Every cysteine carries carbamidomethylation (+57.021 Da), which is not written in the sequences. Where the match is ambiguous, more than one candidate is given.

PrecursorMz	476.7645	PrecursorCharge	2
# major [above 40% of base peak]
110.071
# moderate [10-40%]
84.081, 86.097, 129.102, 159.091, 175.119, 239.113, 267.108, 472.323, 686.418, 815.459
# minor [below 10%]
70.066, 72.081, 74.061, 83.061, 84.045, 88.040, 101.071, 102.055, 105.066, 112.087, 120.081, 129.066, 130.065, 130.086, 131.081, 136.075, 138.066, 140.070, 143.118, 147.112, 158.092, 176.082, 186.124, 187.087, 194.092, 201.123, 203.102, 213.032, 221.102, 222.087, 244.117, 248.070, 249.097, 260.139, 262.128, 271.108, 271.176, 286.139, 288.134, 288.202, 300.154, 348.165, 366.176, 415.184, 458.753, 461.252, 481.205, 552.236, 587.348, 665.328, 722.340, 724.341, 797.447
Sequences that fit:
1. HEVDALLR | 99%
PTMs: none | Molecular formula: C41H69N13O13 | Precursor error: +0.7 ppm | Backbone bonds with an ion: 7 of 7 | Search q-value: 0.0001 | Precursor neutral mass: 951.514 Da | Order taken from the database: none
Peak identities:
72.081,immonium V
84.045,immonium E-H2O
86.097,immonium L/I
88.040,immonium D
102.055,immonium E
110.071,immonium H
112.087,immonium R-NH3
158.092,y1-NH3
175.119,y1
239.113,a2
249.097,b2-H2O
267.108,b2
271.176,y2-NH3
286.139,int VDA
288.202,y2
300.154,int DAL
348.165,b3-H2O
366.176,b3
415.184,int EVDA
472.323,y4
481.205,b4
552.236,b5
587.348,y5
665.328,b6
686.418,y6
797.447,y7-H2O
815.459,y7

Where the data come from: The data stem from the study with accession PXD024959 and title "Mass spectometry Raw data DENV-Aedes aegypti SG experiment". Species listed for the study: Aedes aegypti and Dengue virus. Enzymatic digestion was performed using trypsin.